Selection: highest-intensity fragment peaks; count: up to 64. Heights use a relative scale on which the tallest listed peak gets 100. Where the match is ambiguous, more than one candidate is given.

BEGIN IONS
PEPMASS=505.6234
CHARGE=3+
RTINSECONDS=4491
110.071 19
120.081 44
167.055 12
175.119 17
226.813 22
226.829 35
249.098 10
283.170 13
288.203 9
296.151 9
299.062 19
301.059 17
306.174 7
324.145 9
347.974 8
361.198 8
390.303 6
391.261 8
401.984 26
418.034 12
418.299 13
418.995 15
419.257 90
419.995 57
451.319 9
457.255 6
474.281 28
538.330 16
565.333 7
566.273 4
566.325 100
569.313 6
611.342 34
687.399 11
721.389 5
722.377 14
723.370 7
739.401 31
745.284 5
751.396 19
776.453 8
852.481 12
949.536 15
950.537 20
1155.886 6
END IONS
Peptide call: [TMTpro]-NFPLQHWLR 99%
Modified residues: a TMTpro tag on the N-terminus; Calculated mass: 1513.8479 Da; Error: +0.3 ppm; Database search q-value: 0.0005; Neutral mass: 1513.848 Da; Order taken from the database: none
Interpreted peaks: 110.071 (H immonium); 120.081 (F immonium); 175.119 (y1); 288.203 (y2); 296.151 (int(HW-CO)); 306.174 (y4²⁺); 324.145 (int(HW)); 391.261 (a1); 419.257 (b1); 457.255 (y3-NH3); 474.281 (y3); 538.330 (a2); 566.325 (b2); 611.342 (y4); 722.377 (y5-NH3); 739.401 (y5); 852.481 (y6); 949.536 (y7)

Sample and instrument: Proteolysis was carried out with trypsin. Measurements were performed with Orbitrap Fusion Lumos as the instrument.